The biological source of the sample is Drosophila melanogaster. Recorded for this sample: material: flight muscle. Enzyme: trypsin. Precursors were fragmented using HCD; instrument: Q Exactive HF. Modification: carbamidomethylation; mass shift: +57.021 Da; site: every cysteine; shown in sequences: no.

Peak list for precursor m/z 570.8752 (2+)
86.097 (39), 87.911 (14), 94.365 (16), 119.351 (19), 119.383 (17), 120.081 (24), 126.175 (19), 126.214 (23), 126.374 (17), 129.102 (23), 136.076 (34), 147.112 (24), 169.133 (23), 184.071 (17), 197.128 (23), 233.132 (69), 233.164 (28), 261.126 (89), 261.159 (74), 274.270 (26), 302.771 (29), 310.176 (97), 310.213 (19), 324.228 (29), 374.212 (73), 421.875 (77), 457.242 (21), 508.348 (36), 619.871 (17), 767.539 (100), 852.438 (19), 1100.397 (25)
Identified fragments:
147.11 y1 +K
767.54 y7
261.13 b2 +M[Oxidation]L
374.21 b3 +L
129.10 y1-H2O
197.13 b2-CH4SO
310.21 b3-CH4SO
233.13 a2
324.23 int LLP
508.35 int PLLLA
86.10 Imm-L/I
Peptide: M[Oxidation]LLPLLLALK
Confidence: fairly confident, 90%
Modified residues: oxidation on M1
Elemental formula: C55H101N11O12S
Calculated mass: 1139.7352 Da
Mass error: +0.6 ppm
Bonds covered: 3 of 9
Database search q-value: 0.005
Neutral mass: 1139.736 Da
Order not shown by the fragments: M1-L2, P4-L9